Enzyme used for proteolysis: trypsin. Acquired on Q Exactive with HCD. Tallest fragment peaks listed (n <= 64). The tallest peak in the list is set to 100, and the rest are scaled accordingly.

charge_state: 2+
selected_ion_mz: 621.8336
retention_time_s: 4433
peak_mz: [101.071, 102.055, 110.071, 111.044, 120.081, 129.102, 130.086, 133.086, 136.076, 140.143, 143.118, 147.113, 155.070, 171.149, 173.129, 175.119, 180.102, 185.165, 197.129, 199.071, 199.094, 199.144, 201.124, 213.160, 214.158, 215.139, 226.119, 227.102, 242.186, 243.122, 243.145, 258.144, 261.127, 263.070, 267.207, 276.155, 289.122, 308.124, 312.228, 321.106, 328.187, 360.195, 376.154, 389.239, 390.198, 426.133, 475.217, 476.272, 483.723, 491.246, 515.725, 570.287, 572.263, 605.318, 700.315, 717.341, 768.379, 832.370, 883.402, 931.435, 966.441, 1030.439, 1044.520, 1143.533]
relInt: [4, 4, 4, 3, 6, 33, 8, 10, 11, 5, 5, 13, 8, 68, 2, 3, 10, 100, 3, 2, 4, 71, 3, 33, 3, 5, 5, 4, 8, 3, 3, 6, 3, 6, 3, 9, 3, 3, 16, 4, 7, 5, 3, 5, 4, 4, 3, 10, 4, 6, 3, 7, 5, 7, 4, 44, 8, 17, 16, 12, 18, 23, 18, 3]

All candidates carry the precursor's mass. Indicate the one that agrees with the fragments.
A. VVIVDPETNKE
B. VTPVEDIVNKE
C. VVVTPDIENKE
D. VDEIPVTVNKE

Selected: A, VVIVDPETNKE.

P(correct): 0.99
Ion assignments:
immonium E: 102.055
a2: 171.149
b2: 199.144
y2-18: 258.144
y2: 276.155
b3: 312.228
IVD internal: 328.187
y3: 390.198
y4: 491.246
PETNK internal: 570.287
y6-17: 700.315
y6: 717.341
y7: 832.370
y8: 931.435
y9: 1044.520